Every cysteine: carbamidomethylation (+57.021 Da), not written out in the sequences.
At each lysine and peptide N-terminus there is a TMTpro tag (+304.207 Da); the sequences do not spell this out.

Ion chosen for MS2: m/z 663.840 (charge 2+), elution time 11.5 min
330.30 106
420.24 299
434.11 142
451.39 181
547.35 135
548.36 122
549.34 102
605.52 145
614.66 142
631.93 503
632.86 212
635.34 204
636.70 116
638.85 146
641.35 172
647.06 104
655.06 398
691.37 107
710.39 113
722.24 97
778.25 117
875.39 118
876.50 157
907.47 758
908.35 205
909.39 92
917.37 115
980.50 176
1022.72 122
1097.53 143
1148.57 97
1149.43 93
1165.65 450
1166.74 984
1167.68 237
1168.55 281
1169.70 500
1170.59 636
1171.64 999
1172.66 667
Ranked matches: {"DANGNGFATR": 0.90}
Modifications: only the fixed ones | Intensity explained: 20% | Protein: 40S ribosomal protein S4 (Rps4l, Q3V1Z5) | Position in protein: 212-221 | Taxon: Mus musculus | Order taken from the database: A2-N3, G4-F7, A8-R10
What each peak is:
  420.24 b1+
  605.52 b3+
  655.06 parent-H2O++
  722.24 y7+
  907.47 y9+
  908.35 y9+ M+1
  980.50 b7+

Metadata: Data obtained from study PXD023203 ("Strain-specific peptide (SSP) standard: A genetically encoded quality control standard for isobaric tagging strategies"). Sample from Mus musculus. The sample: material: liver; mixed channels: liver from 8 mouse strains (129S1/SvImJ, A/J, C57BL/6J, CAST/EiJ, NOD/ShiLtJ, NZO/HlLtJ, PWK/PhJ, WSB/EiJ). Digestion enzyme: trypsin. How were the spectra acquired? On Orbitrap Eclipse, using CID. Fragment masses are of low resolution, good to about 0.5 m/z.